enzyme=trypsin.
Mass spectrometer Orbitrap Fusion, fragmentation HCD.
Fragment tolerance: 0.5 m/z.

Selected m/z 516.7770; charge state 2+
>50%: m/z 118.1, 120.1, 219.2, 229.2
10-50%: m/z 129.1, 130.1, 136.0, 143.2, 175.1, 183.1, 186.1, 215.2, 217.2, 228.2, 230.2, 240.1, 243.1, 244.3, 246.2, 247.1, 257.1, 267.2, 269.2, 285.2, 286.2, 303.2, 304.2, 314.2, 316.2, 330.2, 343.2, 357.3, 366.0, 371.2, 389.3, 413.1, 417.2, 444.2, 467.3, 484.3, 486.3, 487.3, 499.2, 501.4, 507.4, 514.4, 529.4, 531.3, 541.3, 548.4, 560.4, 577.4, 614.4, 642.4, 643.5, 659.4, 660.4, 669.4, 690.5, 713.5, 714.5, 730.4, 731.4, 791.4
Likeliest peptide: FVGINQAGQV
Reliability: confident
Could also be: none close
Modified residues: none
Calculated monoisotopic mass: 1031.5400 Da
Precursor error: -0.5 ppm
Explained intensity: 35%
Bond coverage: 8 of 9
Precursor neutral mass: 1031.539 Da
Termini: one end was not made by the enzyme
Residues whose order the peaks leave open: F1-V2
Ions assigned: 219.2 -> a(2) | 118.1 -> y(1) | 229.2 -> b(2)-H2O | 286.2 -> b(3)-H2O | 228.2 -> y(2)-H2O | 659.4 -> b(6) | 304.2 -> b(3) | 247.1 -> b(2) | 389.3 -> a(4) | 246.2 -> y(2) | 730.4 -> b(7) | 303.2 -> y(3) | 531.3 -> b(5) | 285.2 -> y(3)-H2O | 417.2 -> b(4)